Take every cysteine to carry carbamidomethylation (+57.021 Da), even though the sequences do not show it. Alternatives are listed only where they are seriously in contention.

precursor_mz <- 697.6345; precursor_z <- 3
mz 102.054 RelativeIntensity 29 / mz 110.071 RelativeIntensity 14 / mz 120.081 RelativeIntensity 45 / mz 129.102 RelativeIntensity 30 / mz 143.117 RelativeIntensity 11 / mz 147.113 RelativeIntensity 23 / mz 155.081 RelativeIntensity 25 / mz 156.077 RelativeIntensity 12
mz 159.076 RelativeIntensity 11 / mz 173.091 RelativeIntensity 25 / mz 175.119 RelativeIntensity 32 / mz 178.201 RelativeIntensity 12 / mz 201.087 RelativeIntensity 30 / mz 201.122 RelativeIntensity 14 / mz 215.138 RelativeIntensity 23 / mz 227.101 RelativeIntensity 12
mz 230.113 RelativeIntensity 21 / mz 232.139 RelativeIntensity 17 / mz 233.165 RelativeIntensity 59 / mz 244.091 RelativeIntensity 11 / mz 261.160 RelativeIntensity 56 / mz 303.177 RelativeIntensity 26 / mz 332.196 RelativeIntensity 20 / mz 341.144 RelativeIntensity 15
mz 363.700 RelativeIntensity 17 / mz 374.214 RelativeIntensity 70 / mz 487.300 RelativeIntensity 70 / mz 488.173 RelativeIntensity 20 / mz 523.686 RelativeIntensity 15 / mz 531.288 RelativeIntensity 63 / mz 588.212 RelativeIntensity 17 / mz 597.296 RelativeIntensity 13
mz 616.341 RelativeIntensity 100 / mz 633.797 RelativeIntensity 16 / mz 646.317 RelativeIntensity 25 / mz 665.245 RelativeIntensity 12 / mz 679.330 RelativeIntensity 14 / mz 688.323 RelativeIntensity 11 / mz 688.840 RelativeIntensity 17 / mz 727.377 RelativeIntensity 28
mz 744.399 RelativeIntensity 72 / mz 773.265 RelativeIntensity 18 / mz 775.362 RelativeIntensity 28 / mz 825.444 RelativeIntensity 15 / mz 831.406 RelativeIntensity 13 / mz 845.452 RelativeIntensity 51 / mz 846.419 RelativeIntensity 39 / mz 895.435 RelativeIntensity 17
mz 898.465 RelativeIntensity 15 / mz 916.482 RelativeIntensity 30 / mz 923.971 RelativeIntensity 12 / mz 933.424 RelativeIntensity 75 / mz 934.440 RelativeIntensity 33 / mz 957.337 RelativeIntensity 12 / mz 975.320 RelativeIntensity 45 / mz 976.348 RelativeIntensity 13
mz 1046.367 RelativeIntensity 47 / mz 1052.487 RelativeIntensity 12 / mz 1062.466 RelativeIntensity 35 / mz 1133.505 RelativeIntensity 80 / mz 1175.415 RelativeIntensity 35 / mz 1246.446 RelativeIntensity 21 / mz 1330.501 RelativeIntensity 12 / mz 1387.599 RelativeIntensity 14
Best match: FDHEDESDAEATQELAAGR [0.99]
Mods: none; Theoretical neutral mass: 2089.8825 Da; Backbone bonds with an ion: 12 of 18; Residues the ladder does not order: F1-E6, S7-D8
Peak labels:
Imm-E: 102.054
Imm-H: 110.071
Imm-F: 120.081
internal AT-H2O: 155.081
internal AT: 173.091
y1: 175.119
internal AE: 201.087
internal TQ: 230.113
y2: 232.139
y3: 303.177
y7-H2O^2: 363.700
y4: 374.214
y5: 487.300
b8^2: 488.173
b9^2: 523.686
b10^2: 588.212
y6: 616.341
b12-H2O^2: 665.245
y7-NH3: 727.377
y7: 744.399
b6: 773.265
y8: 845.452
y9-H2O: 898.465
y9: 916.482
b8-H2O: 957.337
b8: 975.320
b9: 1046.367
b10: 1175.415
b11: 1246.446

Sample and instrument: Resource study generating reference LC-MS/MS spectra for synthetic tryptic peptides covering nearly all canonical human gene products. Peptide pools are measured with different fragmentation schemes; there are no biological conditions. Sample conditions: run type: standard. Precursors were fragmented using HCD. No biological sample was used; the peptides were synthesised.